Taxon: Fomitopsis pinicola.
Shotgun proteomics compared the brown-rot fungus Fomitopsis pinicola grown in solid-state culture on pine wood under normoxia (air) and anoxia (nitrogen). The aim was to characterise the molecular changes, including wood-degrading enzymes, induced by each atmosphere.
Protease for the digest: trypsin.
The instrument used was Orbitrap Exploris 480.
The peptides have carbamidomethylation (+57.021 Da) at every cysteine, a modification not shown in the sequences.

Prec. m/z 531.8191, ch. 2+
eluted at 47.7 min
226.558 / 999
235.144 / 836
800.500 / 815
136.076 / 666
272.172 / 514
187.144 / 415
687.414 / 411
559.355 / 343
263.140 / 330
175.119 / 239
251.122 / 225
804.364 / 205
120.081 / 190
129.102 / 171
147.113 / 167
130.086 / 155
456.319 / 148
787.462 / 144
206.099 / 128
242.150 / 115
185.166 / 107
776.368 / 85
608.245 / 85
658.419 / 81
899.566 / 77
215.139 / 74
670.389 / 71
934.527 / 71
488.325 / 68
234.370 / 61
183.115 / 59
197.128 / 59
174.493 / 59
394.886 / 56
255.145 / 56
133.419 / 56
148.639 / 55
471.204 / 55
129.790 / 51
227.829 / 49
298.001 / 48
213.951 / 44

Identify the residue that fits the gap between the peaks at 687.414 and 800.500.
The match is leucine or isoleucine (L/I): gap 113.086, residue mass 113.084.

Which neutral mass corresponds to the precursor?
Computed: 1061.624 Da. Method: (m/z − 1.00728) × 2.

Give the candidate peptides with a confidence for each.
YVIQATIVR 0.99

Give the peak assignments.
136.076	imm. Y
175.119	y1
187.144	TI-28 internal
197.128	TI-18 internal
215.139	TI internal
235.144	a2
242.150	IQ internal
263.140	b2
559.355	y5
670.389	y6-17
687.414	y6
800.500	y7
899.566	y8

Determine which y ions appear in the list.
y1, y5, y6, y7 and y8.

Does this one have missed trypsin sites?
Zero missed sites.

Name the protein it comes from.
Cullin-1 (DAEQUDRAFT_732041, A0A165LWU2, Daedalea quercina), residues 692 to 700; it is shared, with other genes numbering 1.

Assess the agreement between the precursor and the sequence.
The mass error is +0.3 ppm, as the calculated m/z is 531.8189.